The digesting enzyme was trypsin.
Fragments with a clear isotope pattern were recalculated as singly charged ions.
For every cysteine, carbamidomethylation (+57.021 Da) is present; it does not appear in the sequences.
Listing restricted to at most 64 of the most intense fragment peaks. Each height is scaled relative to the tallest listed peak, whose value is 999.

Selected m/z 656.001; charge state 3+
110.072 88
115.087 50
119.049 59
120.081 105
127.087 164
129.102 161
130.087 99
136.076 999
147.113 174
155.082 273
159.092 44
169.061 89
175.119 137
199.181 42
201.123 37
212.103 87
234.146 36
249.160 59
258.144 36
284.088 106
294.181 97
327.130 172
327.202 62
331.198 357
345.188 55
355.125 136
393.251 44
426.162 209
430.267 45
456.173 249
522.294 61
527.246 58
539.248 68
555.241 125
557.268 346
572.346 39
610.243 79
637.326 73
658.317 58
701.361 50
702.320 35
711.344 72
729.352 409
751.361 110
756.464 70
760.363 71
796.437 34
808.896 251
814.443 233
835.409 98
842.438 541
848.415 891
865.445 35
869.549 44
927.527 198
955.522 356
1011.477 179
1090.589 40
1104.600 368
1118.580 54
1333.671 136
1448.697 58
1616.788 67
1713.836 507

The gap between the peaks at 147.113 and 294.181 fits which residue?
The difference is 147.068, which corresponds to phenylalanine (F), residue mass 147.068.

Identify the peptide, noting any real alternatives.
TSRPN[Deamidated]TAILYPNDEVFK
Chance of being right: 98%
Other candidates: nothing close

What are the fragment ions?
- immonium Y, 136.076
- y_7, 848.415
- b_8, 842.438
- b_7, 729.352
- b_9, 955.522
- b_5, 557.268
- int(PNDE), 456.173
- a_8, 814.443
- a_9, 927.527
- y_8, 1011.477
- y_1, 147.113
- int(PND), 327.130
- y_1-H2O, 129.102
- int(PNDEV), 555.241
- y_6, 751.361
- immonium F, 120.081
- y_1-NH3, 130.087
- y_2, 294.181
- int(PN), 212.103
- y_5, 637.326
- b_7-H2O, 711.344
- y_4, 522.294
- b_6, 658.317
- b_3, 345.188
- b_10, 1118.580
- a_7, 701.361
- y_3, 393.251
- a_10, 1090.589